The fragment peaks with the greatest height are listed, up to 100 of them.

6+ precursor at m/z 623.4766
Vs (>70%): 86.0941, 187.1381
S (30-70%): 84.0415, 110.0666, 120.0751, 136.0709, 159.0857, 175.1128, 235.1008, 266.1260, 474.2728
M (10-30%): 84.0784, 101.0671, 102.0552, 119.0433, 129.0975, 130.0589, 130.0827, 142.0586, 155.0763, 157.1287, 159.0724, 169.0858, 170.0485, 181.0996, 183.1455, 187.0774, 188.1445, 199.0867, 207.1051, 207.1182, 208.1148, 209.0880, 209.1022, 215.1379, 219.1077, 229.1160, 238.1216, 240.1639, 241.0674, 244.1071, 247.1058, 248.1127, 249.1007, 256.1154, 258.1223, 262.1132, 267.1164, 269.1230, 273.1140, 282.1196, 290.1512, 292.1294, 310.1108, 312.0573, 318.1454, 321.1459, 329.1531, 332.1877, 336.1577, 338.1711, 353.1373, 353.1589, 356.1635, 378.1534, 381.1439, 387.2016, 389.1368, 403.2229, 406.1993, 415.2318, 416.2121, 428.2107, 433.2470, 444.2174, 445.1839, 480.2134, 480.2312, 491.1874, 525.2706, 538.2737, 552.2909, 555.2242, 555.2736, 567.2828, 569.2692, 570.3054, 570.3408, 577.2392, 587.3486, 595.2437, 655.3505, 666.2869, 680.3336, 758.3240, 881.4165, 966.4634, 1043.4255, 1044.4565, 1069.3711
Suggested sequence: N(+0.98)GHAVDYQTGPIIWGEPGTNGQHAFYQLIHQGTK
Assignment confidence: less likely, 25%
Other possibilities: ETHDERFWRIQC(+57.02)LYKPWAGTSDQPM(+15.99)LGELR, less likely, 15%
Peak assignments under the best match: [(86.0941, "immonium L/I"), (102.0552, "immonium E"), (208.1148, "y4-18^2"), (282.1196, "a3"), (310.1108, "b3"), (415.2318, "y4-18"), (416.2121, "y4-17"), (433.2470, "y4"), (480.2134, "b5"), (552.2909, "y5-18"), (570.3054, "y5"), (577.2392, "b6-18"), (595.2437, "b6"), (758.3240, "b7"), (1044.4565, "b10")]

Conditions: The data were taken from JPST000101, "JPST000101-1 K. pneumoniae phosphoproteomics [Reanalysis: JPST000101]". The origin of the sample is Klebsiella pneumoniae. Sample conditions: extract: phosphopeptide enrichment. Protease: trypsin. The measurements were made on TripleTOF 5600.